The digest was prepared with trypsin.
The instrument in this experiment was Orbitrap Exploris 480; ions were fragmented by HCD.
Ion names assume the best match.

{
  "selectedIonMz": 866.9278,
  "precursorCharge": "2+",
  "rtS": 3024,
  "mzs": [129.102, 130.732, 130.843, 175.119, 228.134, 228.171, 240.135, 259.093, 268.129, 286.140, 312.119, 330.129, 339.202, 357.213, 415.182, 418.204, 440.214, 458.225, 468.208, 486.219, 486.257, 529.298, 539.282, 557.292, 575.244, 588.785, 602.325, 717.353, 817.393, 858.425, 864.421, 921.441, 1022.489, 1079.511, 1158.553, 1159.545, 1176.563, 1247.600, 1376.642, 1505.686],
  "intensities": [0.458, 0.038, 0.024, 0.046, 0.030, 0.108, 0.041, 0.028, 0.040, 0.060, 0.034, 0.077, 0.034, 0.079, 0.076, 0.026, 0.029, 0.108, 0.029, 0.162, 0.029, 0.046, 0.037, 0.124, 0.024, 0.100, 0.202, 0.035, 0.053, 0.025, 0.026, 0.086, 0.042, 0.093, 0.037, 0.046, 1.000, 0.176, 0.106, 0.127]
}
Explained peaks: y1 +R 175.119; y3 +NE 418.204; y5 +AL 602.325; y6 +D 717.353; y7 +F 864.421; y8 +G 921.441; y9 +T 1022.489; y10 +G 1079.511; y11 +P 1176.563; y11 2+ 588.785; y12 +A 1247.600; y13 +E 1376.642; y14 +E 1505.686; y15 2+ +K 817.393; b2 +VK 228.171; b3 +E 357.213; b4 +E 486.257; b5 +A 557.292; y11-H2O 1158.553; y11-NH3 1159.545; b3-H2O 339.202; b5-H2O 539.282; a5 529.298; LN internal 228.134; EE internal 259.093; EEA-H2O internal 312.119; EEA internal 330.129; KEEA internal 458.225; PGTGFD internal 575.244
Potential peptides:
1. VKEEAPGTGFDALNER (almost certain)
Error: -1.0 ppm
Explained intensity: 75%
Cleavages seen: 13 of 15
Order not shown by the fragments: A12-L13, N14-E15